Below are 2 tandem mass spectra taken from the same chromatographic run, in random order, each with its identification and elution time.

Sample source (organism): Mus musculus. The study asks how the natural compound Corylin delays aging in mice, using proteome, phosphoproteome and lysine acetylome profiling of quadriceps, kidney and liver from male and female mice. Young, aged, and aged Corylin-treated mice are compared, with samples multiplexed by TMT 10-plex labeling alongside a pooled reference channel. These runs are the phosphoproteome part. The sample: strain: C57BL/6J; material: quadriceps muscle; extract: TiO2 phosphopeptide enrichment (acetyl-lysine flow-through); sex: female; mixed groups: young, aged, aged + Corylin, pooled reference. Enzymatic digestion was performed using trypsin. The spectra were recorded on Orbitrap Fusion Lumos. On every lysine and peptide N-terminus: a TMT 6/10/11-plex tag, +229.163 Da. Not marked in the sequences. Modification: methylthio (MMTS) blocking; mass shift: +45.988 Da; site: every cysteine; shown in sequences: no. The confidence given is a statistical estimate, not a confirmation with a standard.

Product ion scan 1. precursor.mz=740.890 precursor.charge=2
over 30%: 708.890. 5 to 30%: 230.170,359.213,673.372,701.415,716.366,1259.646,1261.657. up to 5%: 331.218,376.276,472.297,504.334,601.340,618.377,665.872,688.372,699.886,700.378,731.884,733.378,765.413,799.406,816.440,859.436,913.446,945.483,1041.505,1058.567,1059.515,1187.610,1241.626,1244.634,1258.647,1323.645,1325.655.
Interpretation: ELEDM(ox)NQK
Reliability: 0.99
Fragment matches:
708.890,prec-CH4SO++
716.366,b4
230.170,tag ion
359.213,b1
701.415,y4-CH4SO
601.340,b3
1058.567,y7-CH4SO
376.276,y1
688.372,a4
816.440,y5-CH4SO
472.297,b2
618.377,y3
945.483,y6-CH4SO
731.884,prec-H2O++
331.218,a1
504.334,y2
1041.505,b7-CH4SO
913.446,b6-CH4SO
765.413,y4
799.406,b5-CH4SO
RT: 25.5 min

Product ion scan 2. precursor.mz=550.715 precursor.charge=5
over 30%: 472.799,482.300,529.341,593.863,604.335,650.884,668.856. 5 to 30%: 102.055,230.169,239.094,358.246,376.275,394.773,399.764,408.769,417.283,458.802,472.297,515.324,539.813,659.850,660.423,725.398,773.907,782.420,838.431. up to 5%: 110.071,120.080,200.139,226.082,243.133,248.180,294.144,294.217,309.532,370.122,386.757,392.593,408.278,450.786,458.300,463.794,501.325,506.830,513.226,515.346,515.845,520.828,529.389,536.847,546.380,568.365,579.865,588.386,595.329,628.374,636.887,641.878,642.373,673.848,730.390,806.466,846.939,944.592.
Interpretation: KAGTQIENIEEDFRNGLK
Reliability: 0.99
Fragment matches:
472.799,b5++
668.856,y9++
482.300,y6++
650.884,b8++
593.863,b7++
529.341,b6++
604.335,y8++
782.420,y11++
408.769,b4++
230.169,tag ion
376.275,y1
539.813,y7++
659.850,y9-H2O++
725.398,y10++
102.055,immonium E
399.764,b4-H2O++
773.907,y11-NH3++
358.246,b3++
660.423,y4
838.431,y12-NH3++
546.380,y3
642.373,b8-NH3++
120.080,immonium F
846.939,y12++
595.329,y8-H2O++
520.828,b6-NH3++
641.878,b8-H2O++
463.794,b5-H2O++
944.592,b5
243.133,int IE
294.217,b1++
RT: 66.9 min